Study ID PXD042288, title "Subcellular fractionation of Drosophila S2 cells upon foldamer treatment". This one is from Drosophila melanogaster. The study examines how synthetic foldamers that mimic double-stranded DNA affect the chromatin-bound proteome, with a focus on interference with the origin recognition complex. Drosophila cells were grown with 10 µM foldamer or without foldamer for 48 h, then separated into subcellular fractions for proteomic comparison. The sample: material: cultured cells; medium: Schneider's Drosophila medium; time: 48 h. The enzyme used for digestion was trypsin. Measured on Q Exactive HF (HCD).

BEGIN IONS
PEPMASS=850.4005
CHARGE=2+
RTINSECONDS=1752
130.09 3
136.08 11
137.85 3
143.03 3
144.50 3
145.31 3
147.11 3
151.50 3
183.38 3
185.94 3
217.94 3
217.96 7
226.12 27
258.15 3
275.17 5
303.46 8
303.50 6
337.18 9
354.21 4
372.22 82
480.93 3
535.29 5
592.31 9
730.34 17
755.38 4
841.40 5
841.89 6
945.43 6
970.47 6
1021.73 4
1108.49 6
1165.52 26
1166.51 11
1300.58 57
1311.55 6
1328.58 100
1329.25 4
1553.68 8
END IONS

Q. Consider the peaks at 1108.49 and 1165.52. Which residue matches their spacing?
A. A difference of 57.03 is observed; it matches glycine (G), residue mass 57.02.

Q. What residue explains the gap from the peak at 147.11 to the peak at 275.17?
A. The separation is 128.06, consistent with glutamine (Q) at residue mass 128.06.

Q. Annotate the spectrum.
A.
130.09  y1-17
136.08  Imm-Y
147.11  y1
226.12  internal-PQ
258.15  y2-17
275.17  y2
354.21  b3-17
372.22  y3
535.29  y4
592.31  y5
730.34  b6
755.38  y6
841.40  p-18(2+)
841.89  p-17(2+)
945.43  b8
970.47  y8
1108.49  b9
1165.52  b10
1300.58  a11
1311.55  b11-17
1328.58  b11
1553.68  b13

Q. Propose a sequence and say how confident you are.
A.
  LTRDEDTNYGYPQK [99%]

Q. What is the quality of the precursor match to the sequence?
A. The error is +0.9 ppm, given a calculated m/z of 850.3997.

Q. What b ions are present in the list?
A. b6, b8, b9, b10, b11 and b13.

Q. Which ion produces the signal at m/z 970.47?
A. m/z 970.47 represents y8, namely the last 8 residues (TNYGYPQK), charge 1+.

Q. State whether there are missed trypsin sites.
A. Missed after R3; count 1.